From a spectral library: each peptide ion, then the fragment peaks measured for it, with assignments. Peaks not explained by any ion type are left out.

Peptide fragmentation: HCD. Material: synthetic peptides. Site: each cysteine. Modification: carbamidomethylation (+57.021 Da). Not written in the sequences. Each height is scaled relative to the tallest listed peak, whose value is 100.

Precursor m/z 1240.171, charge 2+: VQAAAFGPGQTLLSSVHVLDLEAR
175.119:24 y1;
214.119:17 int AAA;
228.134:51 b2;
246.156:54 y2;
271.140:16 int QAA;
283.140:22 int PGQ;
299.171:61 b3;
342.175:24 int QAAA;
370.210:39 b4;
375.200:28 y3;
413.252:15 a5;
441.249:27 b5;
488.283:92 y4;
588.314:17 b6;
603.310:47 y5;
645.334:15 b7;
716.394:77 y6;
815.461:47 y7;
918.007:41 y17^2+;
918.506:57 y17^2+ M+1;
946.517:54 y18^2+;
952.521:90 y8;
1020.051:35 y19^2+;
1051.586:25 y9;
1126.604:15 y22^2+;
1138.621:40 y10;
1225.653:100 y11;
1231.662:32 parent-NH3^2+;
1338.736:59 y12;
1451.827:34 y13;
1552.873:52 y14;
1835.012:45 y17;
1892.039:52 y18
Match confidence: 99%

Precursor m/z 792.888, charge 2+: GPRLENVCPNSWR
159.092:19 immonium W;
175.119:47 y1;
294.156:30 b3-NH3;
299.133:15 int PNS;
311.182:14 b3;
448.228:14 y3;
553.307:20 b5;
642.304:14 y5-NH3;
659.325:37 y5;
766.425:14 b7;
783.885:29 parent-H2O^2+;
784.377:100 parent-NH3^2+;
819.358:51 y6;
918.433:14 y7;
926.456:40 b8;
1032.470:39 y8;
1161.518:22 y9;
1224.573:16 b11;
1274.602:18 y10;
1275.606:19 y10 M+1
Match confidence: 99%